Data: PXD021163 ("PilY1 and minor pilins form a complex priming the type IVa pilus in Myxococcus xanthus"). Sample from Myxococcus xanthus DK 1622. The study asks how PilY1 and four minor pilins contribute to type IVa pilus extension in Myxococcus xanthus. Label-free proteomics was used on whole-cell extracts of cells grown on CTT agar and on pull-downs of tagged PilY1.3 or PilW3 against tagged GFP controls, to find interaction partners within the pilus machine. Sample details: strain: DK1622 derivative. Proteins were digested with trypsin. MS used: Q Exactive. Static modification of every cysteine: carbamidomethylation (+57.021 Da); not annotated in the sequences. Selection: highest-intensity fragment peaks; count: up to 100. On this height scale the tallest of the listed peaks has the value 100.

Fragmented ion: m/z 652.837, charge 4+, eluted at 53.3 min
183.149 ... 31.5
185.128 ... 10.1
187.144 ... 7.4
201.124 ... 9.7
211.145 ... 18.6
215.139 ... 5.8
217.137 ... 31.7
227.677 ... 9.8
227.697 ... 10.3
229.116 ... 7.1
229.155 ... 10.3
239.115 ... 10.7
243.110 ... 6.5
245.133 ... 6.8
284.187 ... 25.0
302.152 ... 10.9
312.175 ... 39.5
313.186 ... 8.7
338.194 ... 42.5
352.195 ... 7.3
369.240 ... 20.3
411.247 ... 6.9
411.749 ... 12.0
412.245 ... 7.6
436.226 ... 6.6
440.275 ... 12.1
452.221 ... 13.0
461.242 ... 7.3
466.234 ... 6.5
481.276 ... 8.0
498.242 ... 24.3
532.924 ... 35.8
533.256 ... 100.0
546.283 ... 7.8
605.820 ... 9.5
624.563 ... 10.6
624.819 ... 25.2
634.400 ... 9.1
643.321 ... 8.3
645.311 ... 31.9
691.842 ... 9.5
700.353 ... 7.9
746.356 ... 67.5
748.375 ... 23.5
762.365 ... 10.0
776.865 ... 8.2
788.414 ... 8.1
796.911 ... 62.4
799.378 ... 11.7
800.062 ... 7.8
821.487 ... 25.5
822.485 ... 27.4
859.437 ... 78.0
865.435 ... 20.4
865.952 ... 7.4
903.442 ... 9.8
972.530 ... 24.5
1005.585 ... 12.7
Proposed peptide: IPGFSTYIHPLGDTHLLTFGEHR (confidence 0.99)
Elemental formula: C121H178N32O33
Share of listed intensity explained: 50%
Source protein: Lipoprotein (MXAN_7023, Q1CWT7)
Protein positions: 549-571
Residues the ladder does not order: G3-I8, G12-D13, T14-H15, G20-E21, H22-R23
Marked peaks: a2 (183.149), int. LT-CO (187.144), b2 (211.145), int. LT (215.139), int. TH (239.115), int. PGF (302.152), y2 (312.175), int. THL (352.195), y4 (498.242), b15³⁺ (546.283), y10²⁺ (605.820), y22⁴⁺ (624.563), y22⁴⁺ isotope (624.819), y5 (645.311), y12²⁺ (691.842), y6 (746.356), y13²⁺ (748.375), y14-NH3²⁺ (788.414), y14²⁺ (796.911), y21³⁺ (800.062), y7 (859.437), y15²⁺ (865.435), y8 (972.530)